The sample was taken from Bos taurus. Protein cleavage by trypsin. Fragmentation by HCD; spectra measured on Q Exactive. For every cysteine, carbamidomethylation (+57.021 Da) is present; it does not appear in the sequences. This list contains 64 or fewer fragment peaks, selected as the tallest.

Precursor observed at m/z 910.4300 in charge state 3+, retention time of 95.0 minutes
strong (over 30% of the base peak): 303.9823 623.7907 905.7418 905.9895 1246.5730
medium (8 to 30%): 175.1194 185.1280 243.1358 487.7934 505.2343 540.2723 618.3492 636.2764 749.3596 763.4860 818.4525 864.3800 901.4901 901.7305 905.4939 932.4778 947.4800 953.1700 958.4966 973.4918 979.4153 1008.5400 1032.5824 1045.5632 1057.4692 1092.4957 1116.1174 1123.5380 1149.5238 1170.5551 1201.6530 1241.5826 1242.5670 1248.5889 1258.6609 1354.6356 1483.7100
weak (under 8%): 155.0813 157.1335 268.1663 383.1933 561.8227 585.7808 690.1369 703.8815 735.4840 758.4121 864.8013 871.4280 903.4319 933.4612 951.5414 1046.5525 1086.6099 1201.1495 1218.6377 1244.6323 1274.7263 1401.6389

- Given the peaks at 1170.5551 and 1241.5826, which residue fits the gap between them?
  Taking the difference yields 71.0275, in agreement with alanine (A), residue mass 71.0371.

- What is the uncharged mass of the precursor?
  The neutral mass is 2728.268 Da, from (m/z − 1.00728) × 3.

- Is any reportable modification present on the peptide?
  No reportable modification.

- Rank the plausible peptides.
  VLDPNTQECLALEPGLDDIMENSR (very strong, 99%)

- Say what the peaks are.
  175.1194 y1 | 268.1663 int. PGL | 383.1933 int. PGLD | 505.2343 y4 | 623.7907 y11++ | 636.2764 y5 | 749.3596 y6 | 864.3800 y7 | 979.4153 y8 | 1057.4692 b9 | 1092.4957 y9 | 1149.5238 y10 | 1170.5551 b10 | 1241.5826 b11 | 1246.5730 y11 | 1483.7100 b13